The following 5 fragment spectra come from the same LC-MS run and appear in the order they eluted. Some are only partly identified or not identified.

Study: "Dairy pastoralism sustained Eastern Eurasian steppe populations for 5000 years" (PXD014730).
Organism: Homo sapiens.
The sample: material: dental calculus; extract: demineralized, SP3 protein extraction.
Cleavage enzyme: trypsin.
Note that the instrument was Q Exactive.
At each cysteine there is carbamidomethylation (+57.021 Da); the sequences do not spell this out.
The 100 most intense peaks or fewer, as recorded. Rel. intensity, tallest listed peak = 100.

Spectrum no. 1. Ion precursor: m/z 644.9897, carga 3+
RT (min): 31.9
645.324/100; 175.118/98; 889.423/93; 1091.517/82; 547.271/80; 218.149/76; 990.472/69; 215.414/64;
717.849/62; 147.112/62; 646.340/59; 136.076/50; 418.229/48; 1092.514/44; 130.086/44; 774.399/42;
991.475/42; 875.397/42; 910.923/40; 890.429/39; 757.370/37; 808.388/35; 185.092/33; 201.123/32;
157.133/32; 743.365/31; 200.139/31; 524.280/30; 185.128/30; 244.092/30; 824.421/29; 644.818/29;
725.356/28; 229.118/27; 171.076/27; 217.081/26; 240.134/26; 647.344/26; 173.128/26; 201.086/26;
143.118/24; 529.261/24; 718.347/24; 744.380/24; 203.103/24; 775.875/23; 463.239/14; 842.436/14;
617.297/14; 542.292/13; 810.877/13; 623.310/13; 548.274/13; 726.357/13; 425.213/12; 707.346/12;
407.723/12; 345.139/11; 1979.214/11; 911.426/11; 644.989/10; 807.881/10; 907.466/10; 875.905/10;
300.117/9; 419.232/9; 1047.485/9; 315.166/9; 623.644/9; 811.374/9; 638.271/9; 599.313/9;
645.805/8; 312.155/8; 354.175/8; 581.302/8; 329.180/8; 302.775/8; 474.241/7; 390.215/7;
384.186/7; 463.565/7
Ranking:
  EGKQVGSGVTTDQVQ[+0.9840]AEAK	near certain, 99%
Modifications: deamidation on Q15
Calculated mass: 1931.9436 Da
Precursor error: +1.9 ppm
Matched intensity: 55%
Cleavages seen: 12 of 18
Fragment annotation: y1-NH3 = 130.086, y1 = 147.112, int(TT-H2O) = 185.092, y2-H2O = 200.139, int(Q[+0.9840]A) = 201.086, y2-NH3 = 201.123, int(TT) = 203.103, int(TD) = 217.081, y2 = 218.149, int(VQ[+0.9840]) = 229.118, int(DQ) = 244.092, b3 = 315.166, y3-H2O = 329.180, int(TDQ) = 345.139, y4 = 418.229, y4 isotope = 419.232, b4-H2O = 425.213, b10-H2O++ = 463.239, b5-H2O = 524.280, y5-H2O = 529.261, b5 = 542.292, y5 = 547.271, y5 isotope = 548.274, b6-H2O = 581.302, b6 = 599.313, precursor+++ = 644.989, b8-H2O = 725.356, b8-H2O isotope = 726.357, b8 = 743.365, y7-NH3 = 757.370, y7 = 774.399, b9-H2O = 824.421, b9 = 842.436, y8 = 889.423, y8 isotope = 890.429, y9 = 990.472, y9 isotope = 991.475, y10 = 1091.517, y10 isotope = 1092.514

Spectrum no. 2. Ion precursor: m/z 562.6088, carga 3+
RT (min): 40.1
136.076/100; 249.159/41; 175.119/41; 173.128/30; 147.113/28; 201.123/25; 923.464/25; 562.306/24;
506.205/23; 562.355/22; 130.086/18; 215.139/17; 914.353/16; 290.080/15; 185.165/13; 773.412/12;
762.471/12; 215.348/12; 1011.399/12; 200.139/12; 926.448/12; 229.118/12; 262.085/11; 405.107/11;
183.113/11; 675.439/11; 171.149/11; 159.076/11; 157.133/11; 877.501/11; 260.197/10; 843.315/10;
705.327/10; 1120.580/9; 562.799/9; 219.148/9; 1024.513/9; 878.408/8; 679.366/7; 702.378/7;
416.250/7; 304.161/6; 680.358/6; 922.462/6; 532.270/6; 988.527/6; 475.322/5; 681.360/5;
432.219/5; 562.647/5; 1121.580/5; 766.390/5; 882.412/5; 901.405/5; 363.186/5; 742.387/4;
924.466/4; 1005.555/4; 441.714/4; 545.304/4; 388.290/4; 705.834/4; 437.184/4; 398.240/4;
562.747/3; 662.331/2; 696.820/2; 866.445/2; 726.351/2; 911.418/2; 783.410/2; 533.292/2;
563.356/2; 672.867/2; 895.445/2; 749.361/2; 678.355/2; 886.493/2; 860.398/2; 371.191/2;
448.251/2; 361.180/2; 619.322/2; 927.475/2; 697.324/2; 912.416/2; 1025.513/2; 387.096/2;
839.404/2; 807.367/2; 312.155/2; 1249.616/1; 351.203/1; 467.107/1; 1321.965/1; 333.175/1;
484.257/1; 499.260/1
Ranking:
  YICEN[+0.9840]QDSISSKLK	very likely, 95%
Modifications: deamidation on N5
Calculated mass: 1684.7978 Da
Precursor error: +4.0 ppm
Matched intensity: 35%
Cleavages seen: 11 of 13
Taxon: Homo sapiens
Fragment annotation: y1-NH3 = 130.086, imm. Y = 136.076, y1 = 147.113, a2 = 249.159, y2 = 260.197, int(CEN[+0.9840]-H2O) = 387.096, y3 = 388.290, int(CEN[+0.9840]) = 405.107, int(ISSK) = 416.250, b3 = 437.184, y4 = 475.322, y6 = 675.439, y12-NH3++ = 696.820, y12-NH3++ isotope = 697.324, y12++ = 705.327, y12++ isotope = 705.834, y7 = 762.471, y8 = 877.501, y9-NH3 = 988.527, y9 = 1005.555, y10 = 1120.580, y10 isotope = 1121.580, y11 = 1249.616

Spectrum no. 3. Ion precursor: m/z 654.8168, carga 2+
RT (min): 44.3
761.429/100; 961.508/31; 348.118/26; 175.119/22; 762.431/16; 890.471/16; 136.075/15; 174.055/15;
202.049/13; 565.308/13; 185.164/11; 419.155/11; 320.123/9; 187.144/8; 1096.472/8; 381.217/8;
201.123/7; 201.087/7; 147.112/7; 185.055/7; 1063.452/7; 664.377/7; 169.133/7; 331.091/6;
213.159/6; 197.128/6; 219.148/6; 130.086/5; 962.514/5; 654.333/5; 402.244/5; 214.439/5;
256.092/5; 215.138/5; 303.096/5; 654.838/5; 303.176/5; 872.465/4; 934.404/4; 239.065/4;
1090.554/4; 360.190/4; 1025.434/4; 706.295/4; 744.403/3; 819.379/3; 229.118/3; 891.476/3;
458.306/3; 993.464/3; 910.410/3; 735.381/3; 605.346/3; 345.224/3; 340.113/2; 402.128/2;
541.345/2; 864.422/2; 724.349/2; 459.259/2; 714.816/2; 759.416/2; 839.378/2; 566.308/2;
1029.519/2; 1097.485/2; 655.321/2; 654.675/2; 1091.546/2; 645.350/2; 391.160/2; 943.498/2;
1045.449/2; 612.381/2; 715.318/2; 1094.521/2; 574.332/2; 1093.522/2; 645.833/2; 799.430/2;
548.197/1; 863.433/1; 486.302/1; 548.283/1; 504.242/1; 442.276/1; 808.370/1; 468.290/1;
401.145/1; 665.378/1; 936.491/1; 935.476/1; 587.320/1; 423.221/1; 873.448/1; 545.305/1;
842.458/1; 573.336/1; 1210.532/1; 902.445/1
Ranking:
  W[+31.9898]EAEPVYVQR	very likely, 90%
Modifications: dioxidation on W1
Calculated mass: 1307.6146 Da
Precursor error: +3.4 ppm
Matched intensity: 60%
Cleavages seen: 9 of 9
Taxon: Homo sapiens
Fragment annotation: imm. Y = 136.075, int(PV-CO) = 169.133, y1 = 175.119, int(PV) = 197.128, int(EA) = 201.087, y2 = 303.176, a2 = 320.123, b2 = 348.118, int(PVY) = 360.190, y6++ = 381.217, a3 = 391.160, b3-H2O = 401.145, y3 = 402.244, b3 = 419.155, int(PVYV) = 459.259, b4 = 548.197, y4-NH3 = 548.283, y4 = 565.308, y4 isotope = 566.308, int(PVYVQ) = 587.320, y5 = 664.377, y5 isotope = 665.378, y6-NH3 = 744.403, y6 = 761.429, y6 isotope = 762.431, y7-H2O = 872.465, y7-NH3 = 873.448, y7 = 890.471, y7 isotope = 891.476, y8-H2O = 943.498, y8 = 961.508, y8 isotope = 962.514, y9 = 1090.554

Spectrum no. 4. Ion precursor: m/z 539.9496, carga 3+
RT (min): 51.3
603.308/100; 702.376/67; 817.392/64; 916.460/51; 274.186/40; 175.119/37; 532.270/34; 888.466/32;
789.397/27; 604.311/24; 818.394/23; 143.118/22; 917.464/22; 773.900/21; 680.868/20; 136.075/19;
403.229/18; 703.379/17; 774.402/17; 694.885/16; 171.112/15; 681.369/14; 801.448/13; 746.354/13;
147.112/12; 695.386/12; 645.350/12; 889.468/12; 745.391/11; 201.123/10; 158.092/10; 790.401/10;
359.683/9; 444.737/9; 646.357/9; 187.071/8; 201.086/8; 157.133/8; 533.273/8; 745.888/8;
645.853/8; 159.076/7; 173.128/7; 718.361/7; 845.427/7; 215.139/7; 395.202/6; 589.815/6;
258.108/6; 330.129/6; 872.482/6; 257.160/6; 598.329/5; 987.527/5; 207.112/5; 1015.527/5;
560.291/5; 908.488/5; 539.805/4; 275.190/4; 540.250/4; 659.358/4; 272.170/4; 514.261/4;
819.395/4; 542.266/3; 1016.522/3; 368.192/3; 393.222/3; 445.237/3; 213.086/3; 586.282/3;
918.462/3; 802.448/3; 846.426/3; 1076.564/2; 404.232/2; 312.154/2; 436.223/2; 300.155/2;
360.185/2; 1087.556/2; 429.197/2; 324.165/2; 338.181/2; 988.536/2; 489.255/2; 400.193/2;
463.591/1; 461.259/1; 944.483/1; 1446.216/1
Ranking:
  QRAAQFDVVKH[+15.9949]M[+15.9949]R	likely, 65%
Fragment annotation: y1-NH3 = 158.092, y1 = 175.119, b7-H2O++ = 400.193, y8++ = 532.270, y4-NH3 = 586.282, y4 = 603.308, y4 isotope = 604.311, b6 = 702.376, b6 isotope = 703.379, y12++ = 745.391, y12++ isotope = 745.888, a7 = 789.397, a7 isotope = 790.401, y6 = 801.448, y6 isotope = 802.448, b7 = 817.392, b7 isotope = 818.394, b7 2nd isotope = 819.395, a8 = 888.466, a8 isotope = 889.468, b8 = 916.460, b8 isotope = 917.464, b8 2nd isotope = 918.462, b9 = 1015.527, b9 isotope = 1016.522

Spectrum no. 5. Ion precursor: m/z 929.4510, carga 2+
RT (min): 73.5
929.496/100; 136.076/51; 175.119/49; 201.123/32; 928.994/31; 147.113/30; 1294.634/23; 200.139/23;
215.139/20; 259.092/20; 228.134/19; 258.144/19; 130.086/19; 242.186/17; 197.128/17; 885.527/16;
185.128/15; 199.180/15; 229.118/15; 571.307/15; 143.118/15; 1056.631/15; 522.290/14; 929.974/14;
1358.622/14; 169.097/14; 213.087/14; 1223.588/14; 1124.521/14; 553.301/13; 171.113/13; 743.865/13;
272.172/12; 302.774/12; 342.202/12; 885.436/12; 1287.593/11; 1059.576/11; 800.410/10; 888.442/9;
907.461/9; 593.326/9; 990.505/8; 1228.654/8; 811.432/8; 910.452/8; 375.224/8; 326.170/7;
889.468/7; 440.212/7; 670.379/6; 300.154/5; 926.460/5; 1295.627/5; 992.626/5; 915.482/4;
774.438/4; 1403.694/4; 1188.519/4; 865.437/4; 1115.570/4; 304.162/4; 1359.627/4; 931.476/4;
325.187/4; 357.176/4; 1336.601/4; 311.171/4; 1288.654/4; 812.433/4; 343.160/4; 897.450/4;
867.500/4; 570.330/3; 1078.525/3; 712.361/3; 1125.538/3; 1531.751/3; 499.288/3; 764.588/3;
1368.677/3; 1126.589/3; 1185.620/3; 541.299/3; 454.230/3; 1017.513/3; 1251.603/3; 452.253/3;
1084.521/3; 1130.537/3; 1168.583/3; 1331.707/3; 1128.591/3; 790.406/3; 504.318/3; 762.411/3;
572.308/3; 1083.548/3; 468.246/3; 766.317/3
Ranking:
  EQ[+0.9840]LKAVM[+15.9949]DDFAAFVEK	near certain, 98%
Modifications: deamidation on Q2 and oxidation on M7
Calculated mass: 1856.8866 Da
Precursor error: +0.4 ppm
Matched intensity: 28%
Cleavages seen: 11 of 15
Taxon: Homo sapiens
Fragment annotation: y1-NH3 = 130.086, y1 = 147.113, y2-H2O = 258.144, b2 = 259.092, y3 = 375.224, y4 = 522.290, b5-H2O = 553.301, b5 = 571.307, b5 isotope = 572.308, y5 = 593.326, b6 = 670.379, y13++ = 743.865, y14++ = 800.410, y7 = 811.432, y7 isotope = 812.433, precursor-CH4SO++ = 897.450, y8 = 926.460, y10-CH4SO = 1124.521, b10-CH4SO = 1130.537, y10 = 1188.519, y11-CH4SO = 1223.588, y11 = 1287.593, y12-CH4SO = 1294.634, y12-CH4SO isotope = 1295.627, b12 = 1336.601, y12 = 1358.622, y12 isotope = 1359.627